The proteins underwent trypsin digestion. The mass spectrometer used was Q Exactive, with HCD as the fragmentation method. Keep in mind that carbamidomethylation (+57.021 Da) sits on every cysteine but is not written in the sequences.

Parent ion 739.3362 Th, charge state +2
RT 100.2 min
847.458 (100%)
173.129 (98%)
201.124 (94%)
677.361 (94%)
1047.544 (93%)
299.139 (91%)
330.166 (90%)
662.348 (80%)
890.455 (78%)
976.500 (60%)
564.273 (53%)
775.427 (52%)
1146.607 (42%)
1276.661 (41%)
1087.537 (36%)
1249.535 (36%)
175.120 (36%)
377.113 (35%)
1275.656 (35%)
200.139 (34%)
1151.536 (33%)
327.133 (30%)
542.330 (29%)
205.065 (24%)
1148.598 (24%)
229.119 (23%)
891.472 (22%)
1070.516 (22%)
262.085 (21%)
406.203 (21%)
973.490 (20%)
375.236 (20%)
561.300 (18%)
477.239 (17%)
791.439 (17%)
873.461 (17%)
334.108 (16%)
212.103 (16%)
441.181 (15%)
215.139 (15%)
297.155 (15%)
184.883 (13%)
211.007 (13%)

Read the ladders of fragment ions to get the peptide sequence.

Precursor neutral mass is 1476.658 Da (m/z 739.3362, charge state 2+).

y series, read from the C-terminus, beginning at water plus a proton (19.018):
y1 175.120: +156.102 = R
y3 375.236: +200.116 = possibly L/I + S, or T + V
y(n) 561.300: +186.064 = possibly W, or A + D, or E + G
y(n) 662.348: +101.048 = T
y(n) 775.427: +113.079 = L/I
y(n) 890.455: +115.028 = D
y(n) 1151.536: +261.081 = possibly C(+57.02) + T, or M(+15.99) + N
The whole peptide (MH+) lies 326.13 above the last y ion, matching a gap consistent with Y + Y

Reading from the N-terminal end, the b series starts at a proton (1.007):
b2 327.133: +326.126 = a gap consistent with Y + Y
b3 441.181: +114.048 = N

Given the precursor mass, the b ion at 441.181 and the y ion at 890.455 break bonds that are 147.04 apart: M(+15.99)

Reading, N- to C-terminus: [326.126]NM[+15.9949]DLT[186.064][200.116]R (unresolved stretches are given as masses). Each L may be isoleucine.

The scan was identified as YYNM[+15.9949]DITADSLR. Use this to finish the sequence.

- YY: calculated 326.127, observed 326.126
- AD: calculated 186.064, observed 186.064
- SL: calculated 200.116, observed 200.116
Peptide mass: 1476.655 Da (calculated).

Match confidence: 99%
Peak identities:
175.120,y1
375.236,y3
561.300,y5
662.348,y6
775.427,y7
890.455,y8
1151.536,y10
327.133,b2
441.181,b3
973.490,y9-CH4SO
1087.537,y10-CH4SO
299.139,a2
377.113,int. NM[+15.9949]D
Probable co-eluting peptide: TVEVAEGILSAGSSR, 2+, precursor 738.39. Ions: b2 201.124, b3 330.166, y4 406.203, y5 477.239, y6 564.273, y7 677.361, y9 847.458, y10 976.500, y11 1047.544, y12 1146.607, y13 1275.656